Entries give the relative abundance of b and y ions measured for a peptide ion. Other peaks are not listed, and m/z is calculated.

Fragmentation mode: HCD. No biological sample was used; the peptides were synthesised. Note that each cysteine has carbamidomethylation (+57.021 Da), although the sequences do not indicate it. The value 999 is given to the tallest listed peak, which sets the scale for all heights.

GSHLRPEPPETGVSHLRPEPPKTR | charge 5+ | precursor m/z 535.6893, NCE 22
145.0608 59 b2
175.1190 97 y1
276.1561 180 b5^2
282.1197 184 b3
299.6872 999 y5^2
389.2037 409 b7^2
410.9070 136 y10^3
437.7301 231 b8^2
439.9177 319 y11^3
453.2335 93 b13^3
482.2442 118 b14^3
491.9477 79 y13^3
525.6302 272 y14^3
547.3275 255 y9^2
550.7778 203 b10^2
551.3049 143 b5
598.3671 130 y5
600.9954 247 y16^3
615.8569 147 y10^2
629.8124 468 b12^2
633.3463 974 y17^3
659.3729 321 y11^2
679.3466 183 b13^2
693.0240 734 b19^3

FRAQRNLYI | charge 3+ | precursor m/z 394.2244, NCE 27
132.1019 339 y1
295.1652 45 y2
330.1904 61 b5^2
387.2119 829 b6^2
443.7539 999 b7^2
525.2856 836 b8^2
886.5006 27 b7

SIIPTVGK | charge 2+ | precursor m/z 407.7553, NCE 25
147.1128 8 y1
201.1234 569 b2
204.1343 31 y2
251.1552 63 y5^2
303.2027 59 y3
307.6972 145 y6^2
314.2074 90 b3
364.2393 5 y7^2
404.2504 40 y4
411.2602 15 b4
501.3031 999 y5
614.3872 760 y6
727.4713 4 y7

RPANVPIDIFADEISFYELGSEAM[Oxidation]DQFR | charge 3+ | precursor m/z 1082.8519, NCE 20
175.1190 140 y1
254.1611 25 b2
283.1401 18 y4^2
322.1874 170 y2
325.1983 9 b3
432.2403 12 b8^2
450.2459 91 y3
488.7823 26 b9^2
538.3096 147 b5
562.3166 34 b10^2
565.2729 228 y4
585.2664 56 y10^2
597.8351 28 b11^2
649.7877 22 y11^2
655.3486 69 b12^2
712.3083 260 y5
719.8699 241 b13^2
731.3194 65 y12^2
748.4464 39 b7
776.4119 149 b14^2
783.3454 418 y6
804.8536 31 y13^2
819.9279 115 b15^2
848.3696 47 y14^2
863.4734 68 b8
893.4622 114 b16^2
912.3880 228 y7
974.9938 164 b17^2
976.5574 139 b9
999.4200 454 y8
1039.5151 323 b18^2
1056.4415 999 y9
1096.0571 235 b19^2
1123.6259 58 b10
1168.0839 43 b21^2
1169.5255 285 y10
1194.6630 41 b11
1232.6052 57 b22^2
1268.1238 35 b23^2
1298.5681 191 y11
1309.6899 20 b12
1341.6415 14 b24^2
1438.7325 45 b13
1461.6315 144 y12
1551.8165 77 b14
1608.6998 47 y13
1695.7319 81 y14
1785.9170 26 b16

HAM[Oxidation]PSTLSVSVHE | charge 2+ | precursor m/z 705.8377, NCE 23
209.1033 408 b2
285.1194 668 y2
356.1387 339 b3
384.1878 77 y3
471.2198 119 y4
601.7897 97 y11^2
632.3112 999 b12^2
657.3203 92 y6
754.3552 106 b7
940.4557 87 b9
1027.4877 111 b10
1055.5367 557 y10
1126.5562 523 b11
1202.5721 318 y11
1273.6093 69 y12